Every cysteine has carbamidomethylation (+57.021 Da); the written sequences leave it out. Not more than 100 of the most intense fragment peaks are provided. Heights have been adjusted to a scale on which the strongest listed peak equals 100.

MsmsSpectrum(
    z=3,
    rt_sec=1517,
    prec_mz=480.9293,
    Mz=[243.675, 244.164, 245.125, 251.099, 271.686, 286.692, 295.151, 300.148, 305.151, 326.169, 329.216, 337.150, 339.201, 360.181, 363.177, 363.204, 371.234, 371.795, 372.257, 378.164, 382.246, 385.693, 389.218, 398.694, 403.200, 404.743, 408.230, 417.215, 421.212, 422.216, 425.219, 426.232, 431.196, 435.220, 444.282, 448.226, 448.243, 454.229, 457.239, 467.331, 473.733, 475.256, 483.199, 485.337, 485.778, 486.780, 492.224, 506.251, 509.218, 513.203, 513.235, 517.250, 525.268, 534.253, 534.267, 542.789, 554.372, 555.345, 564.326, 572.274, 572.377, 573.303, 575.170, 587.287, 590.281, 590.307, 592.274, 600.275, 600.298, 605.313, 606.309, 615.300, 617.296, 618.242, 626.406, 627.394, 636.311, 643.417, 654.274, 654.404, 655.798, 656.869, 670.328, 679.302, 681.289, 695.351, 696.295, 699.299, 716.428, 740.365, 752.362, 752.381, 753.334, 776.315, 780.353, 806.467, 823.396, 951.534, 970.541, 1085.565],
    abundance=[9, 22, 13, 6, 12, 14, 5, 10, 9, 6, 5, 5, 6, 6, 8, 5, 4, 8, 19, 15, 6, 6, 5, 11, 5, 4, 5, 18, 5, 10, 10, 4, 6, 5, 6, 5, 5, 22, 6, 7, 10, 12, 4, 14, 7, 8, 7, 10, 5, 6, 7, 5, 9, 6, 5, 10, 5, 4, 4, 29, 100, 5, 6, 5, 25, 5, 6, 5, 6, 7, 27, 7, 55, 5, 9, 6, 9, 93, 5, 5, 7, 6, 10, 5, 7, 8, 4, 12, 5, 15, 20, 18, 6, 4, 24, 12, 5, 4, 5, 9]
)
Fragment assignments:
y2: 244.164
y5(2+): 286.692
a3: 329.216
b3-H2O: 339.201
y3: 372.257
int(VDY): 378.164
int(YASI): 435.220
b4-H2O: 454.229
y4-H2O: 467.331
prec-NH3(3+): 475.256
y4: 485.337
y9-NH3(2+): 534.267
y9(2+): 542.789
y5-H2O: 554.372
y5-NH3: 555.345
y5: 572.377
b10-H2O(2+): 590.307
b5-H2O: 617.296
y6: 643.417
b6-H2O: 780.353
y7: 806.467
y8-H2O: 951.534
Candidate peptides:
- EKVDYYASIKPK (prob. 0.99)
Elemental formula: C67H105N15O20; Theoretical neutral mass: 1439.7660 Da; Intensity explained: 42%; Bonds covered: 7 of 11; Observed mass: 1439.766 Da; Order not fixed by the main ion series: E1-V3, D4-Y5, P11-K12

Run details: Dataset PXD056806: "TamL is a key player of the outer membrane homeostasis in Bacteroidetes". Organism: Flavobacterium johnsoniae. Recorded for this sample: medium: CYE medium. The enzyme used for digestion was trypsin. MS used: timsTOF Pro.